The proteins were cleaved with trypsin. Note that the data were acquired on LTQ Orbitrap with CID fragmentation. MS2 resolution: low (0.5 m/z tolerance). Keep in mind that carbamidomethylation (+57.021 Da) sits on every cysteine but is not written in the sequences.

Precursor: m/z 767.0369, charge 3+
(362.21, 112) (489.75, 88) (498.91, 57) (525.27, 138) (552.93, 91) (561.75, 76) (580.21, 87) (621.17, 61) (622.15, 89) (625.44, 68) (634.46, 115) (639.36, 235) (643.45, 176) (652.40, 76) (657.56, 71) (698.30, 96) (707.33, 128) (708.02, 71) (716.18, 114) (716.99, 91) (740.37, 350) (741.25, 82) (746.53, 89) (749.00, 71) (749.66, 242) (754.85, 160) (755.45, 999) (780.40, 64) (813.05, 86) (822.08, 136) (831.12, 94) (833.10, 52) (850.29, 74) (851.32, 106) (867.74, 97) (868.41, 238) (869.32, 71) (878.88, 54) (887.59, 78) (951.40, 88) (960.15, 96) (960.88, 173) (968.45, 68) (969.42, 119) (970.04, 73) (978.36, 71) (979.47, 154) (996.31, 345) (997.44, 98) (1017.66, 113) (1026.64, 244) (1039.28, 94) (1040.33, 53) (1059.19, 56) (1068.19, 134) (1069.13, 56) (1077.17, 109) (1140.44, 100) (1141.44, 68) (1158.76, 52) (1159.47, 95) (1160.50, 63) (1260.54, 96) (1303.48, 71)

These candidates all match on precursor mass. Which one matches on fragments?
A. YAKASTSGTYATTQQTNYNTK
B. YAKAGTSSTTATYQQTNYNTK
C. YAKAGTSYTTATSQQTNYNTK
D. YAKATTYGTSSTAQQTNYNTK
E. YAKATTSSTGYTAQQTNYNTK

Option B. Matched b and y ion counts: 20 for A, 25 for B, 17 for C, 17 for D and 18 for E.

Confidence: firm
Peak annotations: y3 at 362.21 | y4 at 525.27 | y5 at 639.36 | y6 at 740.37 | y7 at 868.41 | y8 at 996.31 | y8++ at 498.91 | y9 at 1159.47 | y10 at 1260.54 | b10 at 968.45 | b12 at 1140.44 | b13 at 1303.48 | b13++ at 652.40 | b15++ at 780.40 | b16++ at 831.12 | b19++ at 1026.64 | b20++ at 1077.17 | y8-NH3 at 979.47 | b10-NH3 at 951.40 | b12-H2O++ at 561.75 | b13-H2O++ at 643.45 | b16-H2O++ at 822.08 | b17-H2O++ at 878.88 | b19-H2O++ at 1017.66 | b18++ or y18++ at 969.42 | y6 isotope at 741.25 | y7 isotope at 869.32 | y8 isotope at 997.44 | y9 isotope at 1160.50